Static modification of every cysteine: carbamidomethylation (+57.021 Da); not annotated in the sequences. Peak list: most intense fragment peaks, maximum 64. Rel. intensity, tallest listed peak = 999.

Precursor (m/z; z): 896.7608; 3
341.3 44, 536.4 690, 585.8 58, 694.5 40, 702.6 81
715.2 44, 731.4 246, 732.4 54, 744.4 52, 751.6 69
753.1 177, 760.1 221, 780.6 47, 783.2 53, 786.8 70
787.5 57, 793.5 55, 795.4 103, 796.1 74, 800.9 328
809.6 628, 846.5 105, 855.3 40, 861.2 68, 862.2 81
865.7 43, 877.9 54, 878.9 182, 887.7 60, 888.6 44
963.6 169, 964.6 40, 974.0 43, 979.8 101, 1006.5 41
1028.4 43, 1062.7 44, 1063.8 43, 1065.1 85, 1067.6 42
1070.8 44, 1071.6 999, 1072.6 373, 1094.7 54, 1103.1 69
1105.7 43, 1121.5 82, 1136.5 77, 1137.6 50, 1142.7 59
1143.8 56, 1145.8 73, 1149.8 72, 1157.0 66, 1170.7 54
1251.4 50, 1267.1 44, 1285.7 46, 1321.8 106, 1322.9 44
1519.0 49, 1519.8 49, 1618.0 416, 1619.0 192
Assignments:
  536.4 y9++
  702.6 b13++
  731.4 y6
  732.4 y6 isotope
  760.1 b14++
  800.9 b15-H2O++
  809.6 b15++
  846.5 y7
  979.8 b18++ or b10
  1028.4 b19++
  1071.6 y9
  1072.6 y9 isotope
  1142.7 b11
  1145.8 y20++
  1170.7 y10
  1285.7 y11
  1519.0 b14
  1519.8 b14 isotope
  1618.0 b15
  1619.0 b15 isotope
Peptide candidates:
  GLDISGVTHVYNFDVPQDPESYVH (0.99)
Modified residues: none | Elemental formula: C121H174N30O40 | Matched intensity: 63% | Bonds covered: 8 of 23 | Protein match: DEAD-box ATP-dependent RNA helicase CshA (cshA, P96614) | Measured neutral mass: 2687.261 Da | Specificity: one end was not made by the enzyme | Order taken from the database: G1-I4, S5-Y11, N12-F13, P16-Q17, E20-H24

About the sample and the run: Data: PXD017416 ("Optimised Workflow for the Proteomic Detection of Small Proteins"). Source organism: Bacillus subtilis subsp. subtilis str. 168. Experimental condition: strain: 168 trp+; material: cells; extract: trypsin digest; method: LTQ Orbitrap Elite, CID. Proteins were digested with trypsin. Fragmentation type: CID. Low-resolution MS/MS; allow 0.5 m/z on fragment masses.